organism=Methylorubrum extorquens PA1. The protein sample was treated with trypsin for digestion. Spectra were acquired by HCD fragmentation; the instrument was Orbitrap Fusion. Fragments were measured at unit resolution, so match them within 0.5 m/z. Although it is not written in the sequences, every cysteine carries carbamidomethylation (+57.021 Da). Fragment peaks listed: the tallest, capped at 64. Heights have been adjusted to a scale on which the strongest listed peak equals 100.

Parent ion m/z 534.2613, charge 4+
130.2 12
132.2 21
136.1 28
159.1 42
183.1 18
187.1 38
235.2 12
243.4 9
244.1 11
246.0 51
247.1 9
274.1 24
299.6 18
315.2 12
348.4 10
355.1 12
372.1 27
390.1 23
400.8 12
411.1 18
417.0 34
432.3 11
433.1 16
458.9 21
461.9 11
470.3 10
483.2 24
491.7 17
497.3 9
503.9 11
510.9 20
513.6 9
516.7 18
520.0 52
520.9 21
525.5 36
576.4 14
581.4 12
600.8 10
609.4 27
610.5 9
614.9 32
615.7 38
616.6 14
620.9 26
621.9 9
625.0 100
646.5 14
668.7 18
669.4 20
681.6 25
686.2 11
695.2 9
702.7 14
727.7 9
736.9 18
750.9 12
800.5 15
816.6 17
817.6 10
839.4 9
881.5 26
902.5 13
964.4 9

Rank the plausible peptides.
SWQGWQIPIHTSDAHGSAR [99%]

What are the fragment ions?
y12^2 = 625.0; y10^2 = 520.0; y2 = 246.0; imm. W = 159.1; y12^3 = 417.0; y4-H2O = 372.1; b2 = 274.1; y4 = 390.1; y6^2 = 299.6; y11^2 = 576.4; y8^2 = 400.8; y7-H2O = 695.2

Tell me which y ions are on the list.
y2, y4, y6, y8, y10, y11 and y12.

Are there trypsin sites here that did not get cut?
The peptide contains none.

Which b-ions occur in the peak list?
b2.